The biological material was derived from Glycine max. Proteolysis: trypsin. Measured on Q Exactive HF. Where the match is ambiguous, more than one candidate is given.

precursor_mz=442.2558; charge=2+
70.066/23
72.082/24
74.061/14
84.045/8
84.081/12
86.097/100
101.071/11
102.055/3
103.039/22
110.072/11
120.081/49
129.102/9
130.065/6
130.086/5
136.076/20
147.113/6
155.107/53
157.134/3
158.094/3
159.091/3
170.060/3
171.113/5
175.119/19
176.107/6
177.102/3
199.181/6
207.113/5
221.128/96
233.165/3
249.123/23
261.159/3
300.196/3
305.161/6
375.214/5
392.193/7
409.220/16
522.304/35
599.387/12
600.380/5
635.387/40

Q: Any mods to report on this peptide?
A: None to report.

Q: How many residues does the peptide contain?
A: Residue count: 7.

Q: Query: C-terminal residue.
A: It is arginine (R).

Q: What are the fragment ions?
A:
y1 175.12
y3 409.22
y4 522.30
y5 635.39
b2 249.12
y1-17 158.09
y2-17 305.16
y3-17 392.19
a1 74.06
a2 221.13
int(FI-28) 233.17
int(FI) 261.16
Imm-L/I 86.10
Imm-F 120.08

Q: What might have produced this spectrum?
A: TFIISFR, 0.95

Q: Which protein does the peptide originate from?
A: Alpha-mannosidase (LOC100802094, I1KBX4), residues 1005 to 1011; number of other genes with the same peptide: 2.

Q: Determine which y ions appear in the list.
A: y1, y3, y4 and y5.